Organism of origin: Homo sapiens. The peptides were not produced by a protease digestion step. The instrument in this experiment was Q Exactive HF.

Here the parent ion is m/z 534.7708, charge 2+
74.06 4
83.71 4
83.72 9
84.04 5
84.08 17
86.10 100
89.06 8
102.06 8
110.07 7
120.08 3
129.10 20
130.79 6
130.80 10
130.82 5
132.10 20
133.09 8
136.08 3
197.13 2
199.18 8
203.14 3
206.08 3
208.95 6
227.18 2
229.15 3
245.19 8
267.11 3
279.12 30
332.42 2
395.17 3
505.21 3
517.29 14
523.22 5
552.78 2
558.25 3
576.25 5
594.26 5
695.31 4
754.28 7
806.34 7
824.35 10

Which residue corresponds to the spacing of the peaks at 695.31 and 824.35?
Here the gap is 129.04, a match for glutamate (E) with its residue mass of 129.04.

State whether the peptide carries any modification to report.
None.

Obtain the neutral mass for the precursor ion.
The calculation (m/z − 1.00728) × 2 returns 1067.527 Da.

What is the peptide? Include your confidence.
  EHQQATELL: confident

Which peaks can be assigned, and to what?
[(86.10, "imm. L/I"), (132.10, "y1"), (824.35, "b7"), (102.06, "a1"), (245.19, "y2"), (110.07, "imm. H"), (806.34, "b7-H2O"), (84.04, "imm. E-H2O"), (576.25, "b5-H2O"), (594.26, "b5"), (74.06, "imm. T"), (695.31, "b6"), (395.17, "b3"), (505.21, "b4-H2O"), (267.11, "b2"), (227.18, "y2-H2O")]

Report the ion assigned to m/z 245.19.
It is y2 at m/z 245.19: the last 2 residues (LL), charge 1+.

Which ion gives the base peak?
The peak at m/z 86.10 comes from imm. L/I, that is, the immonium ion of leucine or isoleucine.

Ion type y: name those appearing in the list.
y1 and y2.